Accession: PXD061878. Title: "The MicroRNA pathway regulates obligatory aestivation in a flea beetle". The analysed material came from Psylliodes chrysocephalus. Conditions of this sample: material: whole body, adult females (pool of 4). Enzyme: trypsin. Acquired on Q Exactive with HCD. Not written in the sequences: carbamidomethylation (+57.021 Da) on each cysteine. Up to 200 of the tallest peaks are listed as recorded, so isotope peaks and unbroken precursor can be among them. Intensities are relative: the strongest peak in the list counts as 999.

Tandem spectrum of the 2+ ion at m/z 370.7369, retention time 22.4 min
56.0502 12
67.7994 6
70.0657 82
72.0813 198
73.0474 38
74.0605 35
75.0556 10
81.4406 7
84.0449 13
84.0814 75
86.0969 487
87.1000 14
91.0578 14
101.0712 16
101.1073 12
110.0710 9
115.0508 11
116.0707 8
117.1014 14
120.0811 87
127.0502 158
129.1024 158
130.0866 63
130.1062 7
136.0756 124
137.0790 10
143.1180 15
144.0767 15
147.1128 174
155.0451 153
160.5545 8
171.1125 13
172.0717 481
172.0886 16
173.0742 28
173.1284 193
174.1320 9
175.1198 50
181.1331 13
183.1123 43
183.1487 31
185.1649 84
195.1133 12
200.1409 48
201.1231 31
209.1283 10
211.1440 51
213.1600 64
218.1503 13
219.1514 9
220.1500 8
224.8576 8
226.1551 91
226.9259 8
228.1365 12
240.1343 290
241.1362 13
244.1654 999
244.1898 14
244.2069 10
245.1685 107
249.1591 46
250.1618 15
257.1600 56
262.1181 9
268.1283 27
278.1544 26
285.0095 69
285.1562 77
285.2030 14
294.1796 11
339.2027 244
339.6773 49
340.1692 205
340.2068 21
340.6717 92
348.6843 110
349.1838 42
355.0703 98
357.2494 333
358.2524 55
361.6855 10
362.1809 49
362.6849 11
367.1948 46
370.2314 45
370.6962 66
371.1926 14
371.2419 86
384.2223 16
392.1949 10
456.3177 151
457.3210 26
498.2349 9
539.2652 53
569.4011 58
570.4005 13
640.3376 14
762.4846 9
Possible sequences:
#1 GNIVIPK, 99%
Monoisotopic mass: 739.4592 Da
Precursor mass error: +0.0 ppm
Intensity explained: 61%
Cleavages seen: 5 of 6
Taxon: Psylliodes chrysocephalus
Neutral mass: 739.459 Da
Ions assigned:
| m/z | ion |
|---|---|
| 70.0657 | imm P |
| 72.0813 | imm V |
| 84.0814 | imm K-NH3 |
| 86.0969 | imm L/I |
| 87.1000 | imm L/I M+1 |
| 101.1073 | imm K |
| 129.1024 | y1-H2O |
| 130.0866 | y1-NH3 |
| 130.1062 | y1-H2O M+1 |
| 144.0767 | a2 |
| 147.1128 | y1 |
| 155.0451 | b2-NH3 |
| 172.0717 | b2 |
| 173.0742 | b2 M+1 |
| 183.1487 | internal-IP-CO |
| 185.1649 | internal-IV-CO |
| 200.1409 | internal-NI-CO |
| 211.1440 | internal-IP |
| 213.1600 | internal-IV |
| 220.1500 | y4-NH3^2+ |
| 226.1551 | y2-H2O |
| 228.1365 | internal-NI |
| 244.1654 | y2 |
| 245.1685 | y2 M+1 |
| 257.1600 | a3 |
| 268.1283 | b3-NH3 |
| 285.1562 | b3 |
| 285.2030 | y5^2+ |
| 357.2494 | y3 |
| 358.2524 | y3 M+1 |
| 367.1948 | b4-NH3 |
| 384.2223 | b4 |
| 456.3177 | y4 |
| 457.3210 | y4 M+1 |
| 569.4011 | y5 |
| 570.4005 | y5 M+1 |